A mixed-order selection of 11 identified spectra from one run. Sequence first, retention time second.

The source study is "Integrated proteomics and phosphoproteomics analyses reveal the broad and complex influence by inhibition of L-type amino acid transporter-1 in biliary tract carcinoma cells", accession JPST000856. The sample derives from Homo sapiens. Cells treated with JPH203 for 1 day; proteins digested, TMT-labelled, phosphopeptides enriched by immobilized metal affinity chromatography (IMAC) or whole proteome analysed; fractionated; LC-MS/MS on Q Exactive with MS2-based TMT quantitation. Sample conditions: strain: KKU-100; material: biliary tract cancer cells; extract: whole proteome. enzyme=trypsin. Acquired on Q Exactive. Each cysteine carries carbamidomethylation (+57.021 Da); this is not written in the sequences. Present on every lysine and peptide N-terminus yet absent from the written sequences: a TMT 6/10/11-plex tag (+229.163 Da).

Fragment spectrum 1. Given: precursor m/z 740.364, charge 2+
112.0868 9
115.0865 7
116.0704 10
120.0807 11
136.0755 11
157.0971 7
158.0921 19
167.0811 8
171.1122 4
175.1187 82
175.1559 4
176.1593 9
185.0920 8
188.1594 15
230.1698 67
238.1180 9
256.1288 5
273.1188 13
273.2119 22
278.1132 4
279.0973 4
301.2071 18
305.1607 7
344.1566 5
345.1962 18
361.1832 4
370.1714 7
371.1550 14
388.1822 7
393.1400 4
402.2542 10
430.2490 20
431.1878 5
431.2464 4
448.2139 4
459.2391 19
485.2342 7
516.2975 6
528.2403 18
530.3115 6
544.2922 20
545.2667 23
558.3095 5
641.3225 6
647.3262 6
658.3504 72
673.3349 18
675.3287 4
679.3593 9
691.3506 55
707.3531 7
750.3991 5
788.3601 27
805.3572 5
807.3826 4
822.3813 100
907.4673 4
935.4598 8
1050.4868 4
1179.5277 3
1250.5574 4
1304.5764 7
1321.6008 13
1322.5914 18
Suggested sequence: AENYDIPSADR (0.90)
Ions assigned: 112.0868 Imm-R-NH3 | 136.0755 Imm-Y | 157.0971 internal-PS-CO | 158.0921 y1-NH3 | 167.0811 internal-PS-H2O | 175.1187 y1 | 185.0920 internal-PS | 230.1698 cleaved tag | 238.1180 internal-PSA-H2O | 256.1288 internal-PSA | 273.1188 y2-NH3 | 273.2119 a1 | 278.1132 internal-NY | 279.0973 internal-YD | 301.2071 b1 | 344.1566 y3-NH3 | 361.1832 y3 | 371.1550 internal-PSAD | 393.1400 internal-NYD | 402.2542 a2 | 430.2490 b2 | 431.1878 y4-NH3 | 448.2139 y4 | 516.2975 a3 | 528.2403 y5-NH3 | 544.2922 b3 | 545.2667 y5 | 641.3225 y6-NH3 | 658.3504 y6 | 679.3593 a4 | 707.3531 b4 | 805.3572 b5-NH3 | 822.3813 b5 | 907.4673 a6 | 935.4598 b6 | 1050.4868 y9 | 1179.5277 y10
Recorded at 65.9 min

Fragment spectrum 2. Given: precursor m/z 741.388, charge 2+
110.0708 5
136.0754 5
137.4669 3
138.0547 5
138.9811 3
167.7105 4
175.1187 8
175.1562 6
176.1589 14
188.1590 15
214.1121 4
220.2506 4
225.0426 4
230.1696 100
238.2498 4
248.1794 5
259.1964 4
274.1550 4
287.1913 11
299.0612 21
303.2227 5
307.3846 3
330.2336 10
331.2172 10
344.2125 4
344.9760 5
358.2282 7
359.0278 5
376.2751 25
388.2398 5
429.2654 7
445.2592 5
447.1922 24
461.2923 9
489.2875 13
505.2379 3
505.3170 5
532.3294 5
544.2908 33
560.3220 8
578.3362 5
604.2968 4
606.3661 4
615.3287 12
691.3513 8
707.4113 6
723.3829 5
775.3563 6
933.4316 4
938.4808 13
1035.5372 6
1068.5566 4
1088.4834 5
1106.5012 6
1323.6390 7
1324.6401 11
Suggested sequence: GAADACTTEK (0.99)
Ions assigned: 230.1696 cleaved tag | 259.1964 a1 | 287.1913 b1 | 330.2336 a2 | 358.2282 b2 | 376.2751 y1 | 429.2654 b3 | 505.3170 y2 | 544.2908 b4 | 606.3661 y3 | 615.3287 b5 | 707.4113 y4 | 775.3563 b6 | 938.4808 y6 | 1088.4834 b9-H2O | 1106.5012 b9
Recorded at 46.2 min

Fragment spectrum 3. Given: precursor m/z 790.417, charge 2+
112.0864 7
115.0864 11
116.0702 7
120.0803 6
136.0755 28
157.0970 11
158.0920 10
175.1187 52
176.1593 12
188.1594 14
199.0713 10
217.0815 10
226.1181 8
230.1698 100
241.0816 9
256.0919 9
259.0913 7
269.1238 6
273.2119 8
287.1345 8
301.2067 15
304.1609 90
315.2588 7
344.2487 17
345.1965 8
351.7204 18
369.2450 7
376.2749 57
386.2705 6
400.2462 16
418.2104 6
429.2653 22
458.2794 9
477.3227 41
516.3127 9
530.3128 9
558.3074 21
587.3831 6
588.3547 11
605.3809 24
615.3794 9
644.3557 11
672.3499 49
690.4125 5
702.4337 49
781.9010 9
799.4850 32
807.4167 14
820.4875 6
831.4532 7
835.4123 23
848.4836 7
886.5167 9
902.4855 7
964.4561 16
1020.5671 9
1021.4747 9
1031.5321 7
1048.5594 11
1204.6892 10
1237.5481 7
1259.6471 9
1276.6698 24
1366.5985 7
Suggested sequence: RFVSEAELDER (0.99)
Ions assigned: 112.0864 Imm-R-NH3 | 120.0803 Imm-F | 158.0920 y1-NH3 | 175.1187 y1 | 230.1698 cleaved tag | 287.1345 y2-NH3 | 304.1609 y2 | 386.2705 b1 | 516.3127 b2-NH3 | 615.3794 b3-NH3 | 781.9010 precursor-NH3²⁺ | 820.4875 a5 | 831.4532 b5-NH3 | 848.4836 b5 | 902.4855 b6-NH3 | 1020.5671 a7 | 1031.5321 b7-NH3 | 1048.5594 b7 | 1259.6471 b9-NH3 | 1276.6698 b9
Recorded at 69.5 min

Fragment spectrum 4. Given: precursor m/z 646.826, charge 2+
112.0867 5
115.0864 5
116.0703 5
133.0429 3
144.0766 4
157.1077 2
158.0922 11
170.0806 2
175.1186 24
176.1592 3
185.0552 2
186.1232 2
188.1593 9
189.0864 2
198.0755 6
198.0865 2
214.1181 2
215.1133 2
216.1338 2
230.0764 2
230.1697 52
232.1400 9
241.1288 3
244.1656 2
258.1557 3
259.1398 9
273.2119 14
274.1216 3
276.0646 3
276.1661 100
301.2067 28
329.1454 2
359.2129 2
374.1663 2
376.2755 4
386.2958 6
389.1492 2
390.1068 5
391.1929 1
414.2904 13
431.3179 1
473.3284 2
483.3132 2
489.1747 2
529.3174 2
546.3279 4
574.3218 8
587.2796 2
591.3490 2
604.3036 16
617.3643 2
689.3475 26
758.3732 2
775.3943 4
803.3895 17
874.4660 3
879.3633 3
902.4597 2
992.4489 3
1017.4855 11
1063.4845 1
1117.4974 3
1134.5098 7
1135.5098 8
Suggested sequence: ALCDNVDTR (0.99)
Ions assigned: 112.0867 Imm-R-NH3 | 133.0429 Imm-C(cam) | 157.1077 y1-H2O | 158.0922 y1-NH3 | 175.1186 y1 | 186.1232 internal-NV-CO | 214.1181 internal-NV | 230.0764 internal-DN | 230.1697 cleaved tag | 258.1557 y2-H2O | 259.1398 y2-NH3 | 273.2119 a1 | 274.1216 internal-LC | 276.0646 internal-CD | 276.1661 y2 | 301.2067 b1 | 329.1454 internal-DNV | 374.1663 y3-NH3 | 386.2958 a2 | 389.1492 internal-LCD | 390.1068 internal-CDN | 391.1929 y3 | 414.2904 b2 | 489.1747 internal-CDNV | 546.3279 a3 | 574.3218 b3 | 587.2796 y5-NH3 | 604.3036 y5 | 689.3475 b4 | 775.3943 a5 | 803.3895 b5 | 874.4660 a6 | 879.3633 y7 | 902.4597 b6 | 992.4489 y8 | 1017.4855 b7
Recorded at 53.6 min

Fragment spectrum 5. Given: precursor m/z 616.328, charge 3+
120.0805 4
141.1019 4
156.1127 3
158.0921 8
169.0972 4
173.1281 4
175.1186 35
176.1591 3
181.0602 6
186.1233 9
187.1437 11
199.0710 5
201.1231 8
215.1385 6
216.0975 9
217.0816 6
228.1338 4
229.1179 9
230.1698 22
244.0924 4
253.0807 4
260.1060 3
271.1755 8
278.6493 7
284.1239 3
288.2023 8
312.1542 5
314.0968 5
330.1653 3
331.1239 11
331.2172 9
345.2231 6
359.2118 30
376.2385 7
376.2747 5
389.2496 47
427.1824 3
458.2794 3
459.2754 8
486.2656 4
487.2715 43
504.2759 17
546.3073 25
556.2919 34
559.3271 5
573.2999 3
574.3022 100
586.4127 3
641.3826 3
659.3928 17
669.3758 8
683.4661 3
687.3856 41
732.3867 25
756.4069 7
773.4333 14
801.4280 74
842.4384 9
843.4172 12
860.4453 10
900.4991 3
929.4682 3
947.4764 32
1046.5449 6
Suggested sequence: EQSLNVSQDLDTIR (0.99)
Ions assigned: 158.0921 y1-NH3 | 173.1281 internal-SL-CO | 175.1186 y1 | 186.1233 y3-H2O²⁺ | 187.1437 internal-TI-CO | 199.0710 internal-DT-H2O | 201.1231 internal-SL | 215.1385 internal-TI | 216.0975 internal-QS | 217.0816 internal-DT | 228.1338 internal-LN | 229.1179 internal-DL | 230.1698 cleaved tag | 244.0924 internal-QD | 271.1755 y2-NH3 | 288.2023 y2 | 312.1542 internal-LDT-H2O | 330.1653 internal-LDT | 331.1239 internal-SQD | 331.2172 a1 | 359.2118 b1 | 389.2496 y3 | 459.2754 a2 | 486.2656 y4-H2O | 487.2715 b2 | 504.2759 y4 | 546.3073 a3 | 556.2919 b3-H2O | 574.3022 b3 | 659.3928 a4 | 669.3758 b4-H2O | 687.3856 b4 | 732.3867 y6 | 773.4333 a5 | 801.4280 b5 | 842.4384 y7-H2O | 843.4172 y7-NH3 | 860.4453 y7 | 900.4991 b6 | 929.4682 y8-H2O | 947.4764 y8 | 1046.5449 y9
Recorded at 95.6 min

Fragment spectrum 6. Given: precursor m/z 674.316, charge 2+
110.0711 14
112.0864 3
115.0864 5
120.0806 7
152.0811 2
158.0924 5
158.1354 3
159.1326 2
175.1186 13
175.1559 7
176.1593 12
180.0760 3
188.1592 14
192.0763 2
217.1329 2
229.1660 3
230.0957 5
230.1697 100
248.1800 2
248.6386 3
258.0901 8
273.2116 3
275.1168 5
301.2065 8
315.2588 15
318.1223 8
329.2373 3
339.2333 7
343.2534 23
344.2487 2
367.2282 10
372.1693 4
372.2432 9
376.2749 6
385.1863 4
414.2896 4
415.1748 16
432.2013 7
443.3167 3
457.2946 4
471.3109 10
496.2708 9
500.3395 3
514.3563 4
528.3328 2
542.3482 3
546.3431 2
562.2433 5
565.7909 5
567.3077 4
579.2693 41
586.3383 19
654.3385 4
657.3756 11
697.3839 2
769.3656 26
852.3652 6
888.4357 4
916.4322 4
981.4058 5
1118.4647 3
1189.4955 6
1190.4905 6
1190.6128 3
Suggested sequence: HEASDFPCR (0.90)
Ions assigned: 110.0711 Imm-H | 112.0864 Imm-R-NH3 | 120.0806 Imm-F | 158.0924 y1-NH3 | 175.1186 y1 | 230.1697 cleaved tag | 318.1223 y2-NH3 | 339.2333 a1 | 367.2282 b1 | 385.1863 b5²⁺ | 415.1748 y3-NH3 | 432.2013 y3 | 496.2708 b2 | 562.2433 y4-NH3 | 567.3077 b3 | 579.2693 y4 | 654.3385 b4 | 769.3656 b5 | 852.3652 y7 | 888.4357 a6 | 916.4322 b6 | 981.4058 y8
Recorded at 44.7 min

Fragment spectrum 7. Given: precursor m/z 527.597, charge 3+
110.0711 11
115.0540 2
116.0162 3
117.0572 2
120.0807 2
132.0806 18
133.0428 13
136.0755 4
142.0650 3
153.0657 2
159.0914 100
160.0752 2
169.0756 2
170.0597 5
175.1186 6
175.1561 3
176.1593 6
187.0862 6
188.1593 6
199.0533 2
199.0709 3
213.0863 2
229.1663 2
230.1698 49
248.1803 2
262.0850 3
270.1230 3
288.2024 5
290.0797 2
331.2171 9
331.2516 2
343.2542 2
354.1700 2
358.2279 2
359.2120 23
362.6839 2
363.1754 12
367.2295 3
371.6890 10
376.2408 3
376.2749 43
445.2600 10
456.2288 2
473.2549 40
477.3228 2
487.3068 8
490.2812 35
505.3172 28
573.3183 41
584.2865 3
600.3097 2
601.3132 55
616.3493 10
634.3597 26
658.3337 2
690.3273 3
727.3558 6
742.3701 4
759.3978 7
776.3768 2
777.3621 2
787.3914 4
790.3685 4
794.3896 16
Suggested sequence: ENQWCEEK (0.99)
Ions assigned: 133.0428 Imm-C(cam) | 159.0914 Imm-W | 230.1698 cleaved tag | 262.0850 internal-CE-CO | 290.0797 internal-CE | 331.2171 a1 | 359.2120 b1 | 376.2749 y1 | 445.2600 a2 | 456.2288 b2-NH3 | 473.2549 b2 | 487.3068 y2-H2O | 505.3172 y2 | 573.3183 a3 | 584.2865 b3-NH3 | 601.3132 b3 | 616.3493 y3-H2O | 634.3597 y3 | 759.3978 a4 | 776.3768 y4-H2O | 777.3621 y4-NH3 | 787.3914 b4 | 794.3896 y4
Recorded at 66.5 min

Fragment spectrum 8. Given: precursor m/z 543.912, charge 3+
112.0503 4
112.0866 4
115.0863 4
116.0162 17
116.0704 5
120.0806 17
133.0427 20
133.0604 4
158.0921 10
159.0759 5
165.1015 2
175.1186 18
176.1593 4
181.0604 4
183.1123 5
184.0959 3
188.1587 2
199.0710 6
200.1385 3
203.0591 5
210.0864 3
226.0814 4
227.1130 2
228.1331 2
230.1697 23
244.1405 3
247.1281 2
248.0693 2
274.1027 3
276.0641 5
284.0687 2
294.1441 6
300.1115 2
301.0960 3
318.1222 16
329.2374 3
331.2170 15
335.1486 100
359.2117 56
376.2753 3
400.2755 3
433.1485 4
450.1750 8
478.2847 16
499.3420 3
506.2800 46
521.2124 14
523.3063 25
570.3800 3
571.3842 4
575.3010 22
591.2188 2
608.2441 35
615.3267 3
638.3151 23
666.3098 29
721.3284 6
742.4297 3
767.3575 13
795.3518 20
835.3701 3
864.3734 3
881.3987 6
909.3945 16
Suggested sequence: EFCENLSADCR (0.99)
Ions assigned: 112.0866 Imm-R-NH3 | 120.0806 Imm-F | 133.0427 Imm-C(cam) | 158.0921 y1-NH3 | 159.0759 internal-SA | 175.1186 y1 | 200.1385 internal-NL-CO | 228.1331 internal-NL | 230.1697 cleaved tag | 248.0693 internal-DC-CO | 274.1027 internal-SAD | 276.0641 internal-DC | 318.1222 y2-NH3 | 331.2170 a1 | 335.1486 y2 | 359.2117 b1 | 433.1485 y3-NH3 | 450.1750 y3 | 478.2847 a2 | 506.2800 b2 | 521.2124 y4 | 591.2188 y5-NH3 | 608.2441 y5 | 638.3151 a3 | 666.3098 b3 | 721.3284 y6 | 767.3575 a4 | 795.3518 b4 | 835.3701 y7 | 881.3987 a5 | 909.3945 b5
Recorded at 73.0 min

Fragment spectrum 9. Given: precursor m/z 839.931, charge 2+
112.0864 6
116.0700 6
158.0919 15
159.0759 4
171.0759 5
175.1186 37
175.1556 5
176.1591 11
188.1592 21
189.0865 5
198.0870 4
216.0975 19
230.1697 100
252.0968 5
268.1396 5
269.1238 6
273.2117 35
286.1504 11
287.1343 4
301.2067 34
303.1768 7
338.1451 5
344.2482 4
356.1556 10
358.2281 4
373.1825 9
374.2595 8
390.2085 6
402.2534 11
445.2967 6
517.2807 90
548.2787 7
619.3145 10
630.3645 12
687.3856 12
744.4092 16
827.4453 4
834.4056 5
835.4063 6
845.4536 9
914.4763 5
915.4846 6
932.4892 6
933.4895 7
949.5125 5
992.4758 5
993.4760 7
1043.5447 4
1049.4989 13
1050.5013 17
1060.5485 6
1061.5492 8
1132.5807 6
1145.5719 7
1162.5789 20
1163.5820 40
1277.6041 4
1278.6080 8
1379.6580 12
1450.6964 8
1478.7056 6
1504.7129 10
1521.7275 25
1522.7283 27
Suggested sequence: ATDLGGTSQAGTSQR (0.99)
Ions assigned: 112.0864 Imm-R-NH3 | 158.0919 y1-NH3 | 159.0759 internal-GT | 171.0759 internal-TS-H2O | 175.1186 y1 | 189.0865 internal-TS | 198.0870 internal-SQ-H2O | 216.0975 internal-SQ | 230.1697 cleaved tag | 269.1238 internal-SQA-H2O | 273.2117 a1 | 286.1504 y2-NH3 | 287.1343 internal-SQA | 301.2067 b1 | 303.1768 y2 | 373.1825 y3-NH3 | 374.2595 a2 | 390.2085 y3 | 402.2534 b2 | 517.2807 b3 | 548.2787 y5 | 619.3145 y6 | 630.3645 b4 | 687.3856 b5 | 744.4092 b6 | 827.4453 b7-H2O | 834.4056 y8 | 845.4536 b7 | 914.4763 b8-H2O | 932.4892 b8 | 933.4895 b8 M+1 | 992.4758 y10 | 1049.4989 y11 | 1050.5013 y11 M+1 | 1060.5485 b9 | 1162.5789 y12 | 1277.6041 y13
Recorded at 48.1 min

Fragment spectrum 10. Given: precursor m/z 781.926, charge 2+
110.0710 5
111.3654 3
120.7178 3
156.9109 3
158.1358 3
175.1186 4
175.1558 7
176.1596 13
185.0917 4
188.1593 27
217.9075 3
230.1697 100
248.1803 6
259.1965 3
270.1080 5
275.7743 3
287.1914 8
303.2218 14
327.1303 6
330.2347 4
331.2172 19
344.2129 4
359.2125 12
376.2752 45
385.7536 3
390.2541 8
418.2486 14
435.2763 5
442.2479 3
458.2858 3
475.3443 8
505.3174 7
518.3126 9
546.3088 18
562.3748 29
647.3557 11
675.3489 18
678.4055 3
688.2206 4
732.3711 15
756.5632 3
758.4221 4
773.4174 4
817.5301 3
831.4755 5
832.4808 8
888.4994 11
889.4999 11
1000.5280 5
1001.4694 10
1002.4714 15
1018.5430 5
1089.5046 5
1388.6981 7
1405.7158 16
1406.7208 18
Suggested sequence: TSQEGPGDSVK (0.99)
Ions assigned: 230.1697 cleaved tag | 270.1080 internal-PGD | 303.2218 a1 | 327.1303 internal-GPGD | 331.2172 b1 | 376.2752 y1 | 390.2541 a2 | 418.2486 b2 | 475.3443 y2 | 518.3126 a3 | 546.3088 b3 | 562.3748 y3 | 647.3557 a4 | 675.3489 b4 | 732.3711 b5 | 773.4174 precursor-NH3²⁺ | 831.4755 y6 | 888.4994 y7 | 889.4999 y7 M+1 | 1001.4694 b8
Recorded at 51.2 min

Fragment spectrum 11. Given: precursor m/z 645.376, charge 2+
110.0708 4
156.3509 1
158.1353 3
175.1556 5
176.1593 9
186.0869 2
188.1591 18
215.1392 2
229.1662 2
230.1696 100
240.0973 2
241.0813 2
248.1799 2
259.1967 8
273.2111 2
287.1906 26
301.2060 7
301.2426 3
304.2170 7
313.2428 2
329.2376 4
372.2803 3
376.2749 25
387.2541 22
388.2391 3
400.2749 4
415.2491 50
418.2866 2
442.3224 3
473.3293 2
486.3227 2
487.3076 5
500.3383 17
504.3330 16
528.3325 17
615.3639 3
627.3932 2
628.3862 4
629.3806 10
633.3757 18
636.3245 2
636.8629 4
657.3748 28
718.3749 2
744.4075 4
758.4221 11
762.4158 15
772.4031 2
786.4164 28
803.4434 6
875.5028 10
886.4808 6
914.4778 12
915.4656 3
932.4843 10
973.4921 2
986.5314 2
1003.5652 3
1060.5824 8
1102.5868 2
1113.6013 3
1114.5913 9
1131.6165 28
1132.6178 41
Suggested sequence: GQIEEQK (0.99)
Ions assigned: 230.1696 cleaved tag | 259.1967 a1 | 287.1906 b1 | 376.2749 y1 | 387.2541 a2 | 415.2491 b2 | 486.3227 y2-H2O | 487.3076 y2-NH3 | 500.3383 a3 | 504.3330 y2 | 528.3325 b3 | 615.3639 y3-H2O | 629.3806 a4 | 633.3757 y3 | 636.8629 precursor-NH3²⁺ | 657.3748 b4 | 744.4075 y4-H2O | 758.4221 a5 | 762.4158 y4 | 786.4164 b5 | 875.5028 y5 | 886.4808 a6 | 914.4778 b6 | 986.5314 y6-NH3 | 1003.5652 y6
Recorded at 51.2 min